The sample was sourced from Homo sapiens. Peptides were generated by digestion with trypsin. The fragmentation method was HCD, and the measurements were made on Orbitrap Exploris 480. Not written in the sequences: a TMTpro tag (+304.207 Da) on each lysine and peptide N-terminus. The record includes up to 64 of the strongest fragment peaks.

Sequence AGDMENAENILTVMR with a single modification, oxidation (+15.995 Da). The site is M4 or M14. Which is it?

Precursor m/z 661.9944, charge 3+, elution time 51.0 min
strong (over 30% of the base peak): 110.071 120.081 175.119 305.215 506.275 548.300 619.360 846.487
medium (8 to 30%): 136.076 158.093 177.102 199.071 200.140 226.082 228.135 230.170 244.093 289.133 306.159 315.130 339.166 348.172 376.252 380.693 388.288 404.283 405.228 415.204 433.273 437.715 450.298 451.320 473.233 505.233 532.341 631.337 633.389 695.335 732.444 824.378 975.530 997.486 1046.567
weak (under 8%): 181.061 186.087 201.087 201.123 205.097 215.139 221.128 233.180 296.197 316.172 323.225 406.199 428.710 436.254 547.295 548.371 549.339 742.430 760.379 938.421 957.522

When tested against y4 at 506.275, y5 at 619.360 and y7 at 846.487, the placement at M4 holds and the placement at M14 does not. Modification site M4, peptide AGDM[Oxidation]ENAENILTVMR.

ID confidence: 0.99
Fragment matches:
548.30: b3
619.36: y5
175.12: y1
846.49: y7
506.28: y4
305.22: cleaved tag
695.34: b4
975.53: y8
376.25: b1
289.13: y2-NH3
433.27: b2
158.09: y1-NH3
732.44: y6
824.38: b5
1046.57: y9
631.34: b4-CH4SO
200.14: int(NI-CO)
306.16: y2
244.09: int(EN)
405.23: y3
226.08: int(EN-H2O)
228.14: int(NI)
315.13: int(ENA)
760.38: b5-CH4SO
938.42: b6
201.09: int(AE)
957.52: y8-H2O
215.14: int(LT)
201.12: int(TV)
186.09: int(NA)